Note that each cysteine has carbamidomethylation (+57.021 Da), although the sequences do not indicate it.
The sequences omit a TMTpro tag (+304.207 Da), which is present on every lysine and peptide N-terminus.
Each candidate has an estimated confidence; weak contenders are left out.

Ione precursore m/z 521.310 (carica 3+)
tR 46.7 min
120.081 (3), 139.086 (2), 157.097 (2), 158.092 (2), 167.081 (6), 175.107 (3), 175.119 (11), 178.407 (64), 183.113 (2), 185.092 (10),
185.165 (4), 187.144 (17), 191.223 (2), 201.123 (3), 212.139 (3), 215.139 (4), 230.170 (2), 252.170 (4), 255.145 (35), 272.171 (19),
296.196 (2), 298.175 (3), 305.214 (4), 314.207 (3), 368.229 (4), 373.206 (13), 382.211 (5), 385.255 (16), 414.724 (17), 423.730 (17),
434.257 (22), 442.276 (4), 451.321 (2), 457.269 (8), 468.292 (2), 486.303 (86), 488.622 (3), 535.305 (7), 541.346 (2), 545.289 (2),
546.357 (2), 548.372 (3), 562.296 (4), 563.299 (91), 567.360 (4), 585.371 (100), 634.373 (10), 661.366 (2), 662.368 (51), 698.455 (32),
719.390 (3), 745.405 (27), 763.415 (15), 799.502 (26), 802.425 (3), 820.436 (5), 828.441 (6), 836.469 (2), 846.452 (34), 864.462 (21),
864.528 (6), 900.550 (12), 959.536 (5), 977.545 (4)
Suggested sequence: EEVTTLVTLPR
ID confidence: secure
Elemental formula: C63[13C]7H121N15[15N]2O22
Intensity explained: 76%
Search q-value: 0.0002
Protein: Usherin (USH2A, O75445)
Precursor neutral mass: 1560.908 Da
What each peak is: 158.092 y1-NH3, 175.119 y1, 183.113 internal VT-H2O, 187.144 internal TL-CO, 201.123 internal VT, 215.139 internal TL, 255.145 y2-NH3, 272.171 y2, 296.196 internal TLV-H2O, 305.214 tag ion, 314.207 internal TLV, 368.229 y3-NH3, 385.255 y3, 434.257 b1, 468.292 y4-H2O, 486.303 y4, 535.305 a2, 545.289 b2-H2O, 563.299 b2, 567.360 y5-H2O, 585.371 y5, 634.373 a3, 662.368 b3, 698.455 y6, 745.405 b4-H2O, 763.415 b4, 799.502 y7, 836.469 a5, 846.452 b5-H2O, 864.462 b5, 900.550 y8, 959.536 b6-H2O, 977.545 b6

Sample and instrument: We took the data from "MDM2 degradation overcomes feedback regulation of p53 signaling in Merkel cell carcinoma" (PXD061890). The sample comes from Homo sapiens. The enzyme used for digestion was trypsin. Instrument = Orbitrap Fusion Lumos; fragmentation = HCD.